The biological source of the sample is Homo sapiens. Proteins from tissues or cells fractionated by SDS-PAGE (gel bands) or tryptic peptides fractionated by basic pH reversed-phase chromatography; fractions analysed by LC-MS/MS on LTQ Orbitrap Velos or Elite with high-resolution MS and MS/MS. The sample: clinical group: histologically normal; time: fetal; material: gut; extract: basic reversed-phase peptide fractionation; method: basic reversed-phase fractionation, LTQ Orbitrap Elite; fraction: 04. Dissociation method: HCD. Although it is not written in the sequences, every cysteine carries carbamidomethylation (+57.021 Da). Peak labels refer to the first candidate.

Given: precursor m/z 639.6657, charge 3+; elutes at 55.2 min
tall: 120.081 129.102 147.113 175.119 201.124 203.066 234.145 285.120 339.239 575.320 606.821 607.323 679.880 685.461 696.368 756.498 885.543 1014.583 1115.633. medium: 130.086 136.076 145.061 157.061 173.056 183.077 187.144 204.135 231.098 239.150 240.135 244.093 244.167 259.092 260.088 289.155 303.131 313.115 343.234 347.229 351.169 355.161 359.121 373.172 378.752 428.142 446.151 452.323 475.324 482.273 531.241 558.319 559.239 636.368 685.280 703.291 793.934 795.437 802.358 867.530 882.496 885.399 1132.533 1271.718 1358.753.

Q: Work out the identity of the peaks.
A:
y1+ +K	147.11
y2+ +S	234.15
y3+ +L	347.23
y4+ +K	475.32
y6+ +PL	685.46
y6++	343.23
y7+ +A	756.50
y7++	378.75
y8+ +E	885.54
y9+ +E	1014.58
y10+ +T	1115.63
y10++	558.32
y12+ +GV	1271.72
y12++	636.37
y13+ +S	1358.75
y13++	679.88
y15++ +DL	793.93
b2+ +SN(deam)	203.07
b3+ +G	260.09
b5+ +AD	446.15
b6+ +L	559.24
b8+ +SG	703.29
b9+ +V	802.36
y1-H2O+	129.10
y1-NH3+	130.09
y8-H2O+	867.53
b4-H2O+	313.12
b5-H2O+	428.14
b8-H2O+	685.28
b10-H2O+	885.40
a6+	531.24
internal SG	145.06
internal N(deam)G	173.06
internal LS	201.12
internal TE	231.10
internal N(deam)GA	244.09
internal EE	259.09
internal PLK	339.24
internal N(deam)GAD	359.12
internal DLSG	373.17
internal PLKL	452.32

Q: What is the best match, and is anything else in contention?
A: SN(deam)GADLSGVTEEAPLKLSK
P(correct): 99%
Lower-ranked matches: none found

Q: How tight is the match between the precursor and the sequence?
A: The calculated m/z equals 639.6652; accordingly, the error equals +0.7 ppm.

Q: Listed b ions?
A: b2, b3, b5, b6, b8 and b9.

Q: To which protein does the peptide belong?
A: Alpha-1-antitrypsin (SERPINA1, P01009), residues 337 to 355.

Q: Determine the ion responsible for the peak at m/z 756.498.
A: m/z 756.498 is due to y7+, that is, the last 7 residues (APLKLSK), charge 1+.